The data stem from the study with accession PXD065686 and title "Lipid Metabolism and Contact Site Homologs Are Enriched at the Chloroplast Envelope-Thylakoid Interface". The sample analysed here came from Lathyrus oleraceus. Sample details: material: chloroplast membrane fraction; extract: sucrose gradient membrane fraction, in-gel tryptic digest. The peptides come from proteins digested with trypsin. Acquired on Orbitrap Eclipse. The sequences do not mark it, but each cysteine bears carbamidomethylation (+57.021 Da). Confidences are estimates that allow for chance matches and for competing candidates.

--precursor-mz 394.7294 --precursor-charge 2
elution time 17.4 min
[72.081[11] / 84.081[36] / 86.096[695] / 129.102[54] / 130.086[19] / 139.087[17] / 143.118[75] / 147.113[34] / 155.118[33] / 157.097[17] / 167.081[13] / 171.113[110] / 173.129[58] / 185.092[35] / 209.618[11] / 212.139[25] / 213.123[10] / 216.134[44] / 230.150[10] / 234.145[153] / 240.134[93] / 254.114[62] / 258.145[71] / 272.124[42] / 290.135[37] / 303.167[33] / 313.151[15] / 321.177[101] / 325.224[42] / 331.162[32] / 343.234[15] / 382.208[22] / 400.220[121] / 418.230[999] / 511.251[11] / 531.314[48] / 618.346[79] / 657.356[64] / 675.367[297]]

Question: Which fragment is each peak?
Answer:
- y1, 147.113
- y2, 234.145
- y3, 321.177
- y4, 418.230
- y4++, 209.618
- y5, 531.314
- y6, 618.346
- y7, 675.367
- b2, 171.113
- b3, 258.145
- y1-H2O, 129.102
- y1-NH3, 130.086
- y2-H2O, 216.134
- y3-H2O, 303.167
- y4-H2O, 400.220
- y7-H2O, 657.356
- b3-H2O, 240.134
- a2, 143.118
- a3, 230.150
- internal PS-CO, 157.097
- internal PS-H2O, 167.081
- internal PS, 185.092
- internal PSS-H2O, 254.114
- internal PSS, 272.124
- imm K-NH3, 84.081
- imm L/I, 86.096

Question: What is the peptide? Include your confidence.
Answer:
#1 LGSIPSSK	firm, 99%

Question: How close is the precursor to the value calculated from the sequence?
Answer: Using the theoretical m/z of 394.7293, one obtains an error of +0.4 ppm.

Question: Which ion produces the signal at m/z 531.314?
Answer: m/z 531.314 represents y5, namely the last 5 residues (IPSSK), charge 1+.

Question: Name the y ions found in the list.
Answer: y1, y2, y3, y4, y5, y6 and y7.

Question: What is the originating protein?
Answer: Myelin-associated oligodendrocyte basic protein (KIW84_030383, A0A9D5ATV1, Pisum sativum), residues 342 to 349.